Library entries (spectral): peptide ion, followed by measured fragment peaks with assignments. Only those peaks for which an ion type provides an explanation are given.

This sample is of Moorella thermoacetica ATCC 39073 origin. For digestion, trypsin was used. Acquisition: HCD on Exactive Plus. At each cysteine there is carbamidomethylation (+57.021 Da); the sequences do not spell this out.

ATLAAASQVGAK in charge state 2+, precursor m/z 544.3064
1. 84.045 : 8 (immonium Q-NH3)
2. 84.081 : 23 (immonium K-NH3)
3. 86.097 : 100 (immonium L/I)
4. 101.071 : 5 (immonium Q)
5. 129.102 : 38 (y1-H2O)
6. 130.087 : 6 (y1-NH3)
7. 145.097 : 6 (a2)
8. 147.113 : 12 (y1)
9. 155.081 : 5 (b2-H2O)
10. 173.092 : 8 (b2)
11. 201.123 : 6 (y2-NH3)
12. 228.134 : 3 (int VGA)
13. 268.165 : 18 (b3-H2O)
14. 275.170 : 6 (y3)
15. 286.176 : 5 (b3)
16. 357.214 : 4 (b4)
17. 374.240 : 5 (y4)
18. 589.328 : 7 (y6)
19. 660.366 : 12 (y7)
20. 731.404 : 20 (y8)
21. 802.440 : 14 (y9)
22. 915.526 : 3 (y10)
Confidence: 0.99

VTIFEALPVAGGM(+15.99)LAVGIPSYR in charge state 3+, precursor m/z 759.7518
1. 169.132 : 16 (int PV-CO)
2. 173.127 : 10 (a2)
3. 175.117 : 21 (y1)
4. 183.111 : 11 (b2-H2O)
5. 183.148 : 21 (int LP-CO)
6. 197.127 : 13 (int PV)
7. 201.122 : 13 (b2)
8. 211.143 : 12 (int LP)
9. 215.137 : 8 (int TI)
10. 268.163 : 15 (int PVA)
11. 277.116 : 11 (int FE)
12. 296.194 : 17 (b3-H2O)
13. 348.152 : 18 (int FEA)
14. 382.204 : 10 (int PVAGG)
15. 505.233 : 12 (y4-NH3)
16. 522.262 : 87 (y4)
17. 529.237 : 17 (int PVAGGM(+15.99))
18. 635.347 : 15 (y5)
19. 643.339 : 22 (b6-H2O)
20. 661.351 : 15 (b6)
21. 674.350 : 8 (y6-H2O)
22. 692.367 : 100 (y6)
23. 752.397 : 10 (y15²⁺)
24. 756.423 : 11 (b7-H2O)
25. 774.430 : 15 (b7)
26. 791.434 : 71 (y7)
27. 862.471 : 49 (y8)
28. 975.562 : 16 (y9)
29. 1236.624 : 8 (y12)
30. 1243.667 : 11 (y13-CH4SO)
31. 1307.678 : 10 (y13)
Confidence: 0.99

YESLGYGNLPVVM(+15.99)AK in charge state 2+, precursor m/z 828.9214
1. 129.102 : 68 (y1-H2O)
2. 130.086 : 13 (y1-NH3)
3. 136.076 : 100 (immonium Y)
4. 147.113 : 22 (y1)
5. 200.139 : 11 (y2-H2O)
6. 201.123 : 23 (y2-NH3)
7. 218.151 : 12 (y2)
8. 265.118 : 27 (a2)
9. 293.113 : 46 (b2)
10. 362.134 : 24 (b3-H2O)
11. 365.183 : 21 (y3)
12. 380.145 : 28 (b3)
13. 464.255 : 15 (y4)
14. 596.377 : 27 (y6-CH4SO)
15. 660.376 : 57 (y6)
16. 819.905 : 9 (p-H2O²⁺)
17. 880.522 : 15 (y9-CH4SO)
18. 887.502 : 9 (y8)
19. 944.528 : 29 (y9)
20. 1107.583 : 15 (y10)
21. 1164.606 : 25 (y11)
Confidence: 0.99

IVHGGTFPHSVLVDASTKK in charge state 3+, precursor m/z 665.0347
1. 147.113 : 26 (y1)
2. 185.165 : 63 (a2)
3. 213.160 : 20 (b2)
4. 275.207 : 19 (y2)
5. 350.219 : 54 (b3)
6. 473.749 : 21 (b9²⁺)
7. 508.261 : 24 (b10-H2O²⁺)
8. 517.264 : 52 (b10²⁺)
9. 534.326 : 41 (y5)
10. 557.796 : 20 (b11-H2O²⁺)
11. 558.298 : 27 (b11-H2O²⁺ isotope)
12. 558.798 : 36 (b11-H2O²⁺ 2nd isotope)
13. 594.316 : 100 (y17³⁺)
14. 641.362 : 27 (y12²⁺)
15. 649.353 : 25 (y6)
16. 712.379 : 30 (b7)
17. 730.390 : 15 (b14²⁺)
18. 748.418 : 44 (y7)
19. 822.442 : 55 (y16²⁺)
20. 861.504 : 50 (y8)
21. 890.970 : 36 (y17²⁺)
22. 960.574 : 32 (y9)
23. 1047.604 : 58 (y10)
24. 1281.713 : 16 (y12)
Confidence: 0.99

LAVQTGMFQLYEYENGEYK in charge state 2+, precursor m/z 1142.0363
1. 157.133 : 28 (a2)
2. 171.112 : 15 (int AV)
3. 185.128 : 95 (b2)
4. 212.102 : 19 (int QT-H2O)
5. 228.133 : 62 (int VQ)
6. 230.112 : 32 (int QT)
7. 276.133 : 17 (int FQ)
8. 284.195 : 30 (b3)
9. 290.115 : 11 (int TGM)
10. 293.112 : 13 (int YE)
11. 299.170 : 23 (int AVQ)
12. 310.175 : 54 (y2)
13. 311.172 : 12 (int VQT-H2O)
14. 329.180 : 18 (int VQT)
15. 412.257 : 18 (b4)
16. 495.289 : 12 (b5-H2O)
17. 496.236 : 39 (y4)
18. 610.279 : 56 (y5)
19. 683.346 : 12 (b7-H2O)
20. 739.323 : 36 (y6)
21. 902.383 : 79 (y7)
22. 991.433 : 12 (y16-H2O²⁺)
23. 1031.426 : 62 (y8)
24. 1194.491 : 100 (y9)
25. 1290.559 : 12 (y10-NH3)
26. 1307.573 : 76 (y10)
27. 1418.610 : 32 (y11-NH3)
28. 1435.637 : 40 (y11)
29. 1582.701 : 63 (y12)
30. 1713.743 : 21 (y13)
31. 1753.745 : 13 (y14-NH3)
32. 1770.753 : 65 (y14)
33. 1871.812 : 53 (y15)
34. 1872.803 : 72 (y15 isotope)
Confidence: 0.99